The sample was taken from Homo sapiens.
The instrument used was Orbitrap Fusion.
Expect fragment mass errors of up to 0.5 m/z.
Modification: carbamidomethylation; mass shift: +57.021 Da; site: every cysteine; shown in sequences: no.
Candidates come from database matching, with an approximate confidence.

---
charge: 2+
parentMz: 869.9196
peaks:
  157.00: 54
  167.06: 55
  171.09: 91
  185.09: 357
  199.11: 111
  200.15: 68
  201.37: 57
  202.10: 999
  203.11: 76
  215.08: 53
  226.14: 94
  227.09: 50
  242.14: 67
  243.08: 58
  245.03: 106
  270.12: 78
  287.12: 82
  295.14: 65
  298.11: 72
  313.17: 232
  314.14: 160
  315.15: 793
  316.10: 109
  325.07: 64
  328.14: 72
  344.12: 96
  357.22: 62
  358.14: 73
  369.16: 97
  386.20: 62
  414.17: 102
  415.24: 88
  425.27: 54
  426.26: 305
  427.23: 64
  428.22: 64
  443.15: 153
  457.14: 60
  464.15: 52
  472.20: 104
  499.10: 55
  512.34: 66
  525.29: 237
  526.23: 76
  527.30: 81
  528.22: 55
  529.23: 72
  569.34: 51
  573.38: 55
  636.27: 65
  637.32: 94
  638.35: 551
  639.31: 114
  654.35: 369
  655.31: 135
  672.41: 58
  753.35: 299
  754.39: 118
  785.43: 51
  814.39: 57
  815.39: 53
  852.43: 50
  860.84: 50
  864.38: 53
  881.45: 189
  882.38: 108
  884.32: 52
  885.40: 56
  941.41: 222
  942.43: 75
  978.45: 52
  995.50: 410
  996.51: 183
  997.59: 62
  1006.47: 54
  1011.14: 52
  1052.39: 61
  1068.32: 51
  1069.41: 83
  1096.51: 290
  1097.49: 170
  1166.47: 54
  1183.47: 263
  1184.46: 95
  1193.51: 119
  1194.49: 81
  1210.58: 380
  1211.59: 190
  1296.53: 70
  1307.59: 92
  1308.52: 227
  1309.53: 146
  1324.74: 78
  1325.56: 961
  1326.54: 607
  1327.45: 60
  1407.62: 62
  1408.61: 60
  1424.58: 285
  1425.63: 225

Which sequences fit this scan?
- VVDEINQGMDPINER(+10) (confident)

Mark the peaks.
167.06 = y1-H2O, 171.09 = a2, 185.09 = y1, 199.11 = b2, 314.14 = y2 or b3, 425.27 = b4-H2O, 428.22 = y3, 443.15 = b4, 638.35 = y5, 639.31 = y5 isotope, 753.35 = y6, 754.39 = y6 isotope, 860.84 = parent-H2O++, 884.32 = y7, 941.41 = y8, 942.43 = y8 isotope, 1052.39 = y9-NH3, 1069.41 = y9, 1166.47 = y10-NH3, 1183.47 = y10, 1184.46 = y10 isotope, 1296.53 = y11, 1425.63 = y12 or b13

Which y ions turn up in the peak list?
y1, y3, y5, y6, y7, y8, y9, y10 and y11.

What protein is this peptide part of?
Structural maintenance of chromosomes protein 5 (SMC5, Q8IY18), residues 1017 to 1031.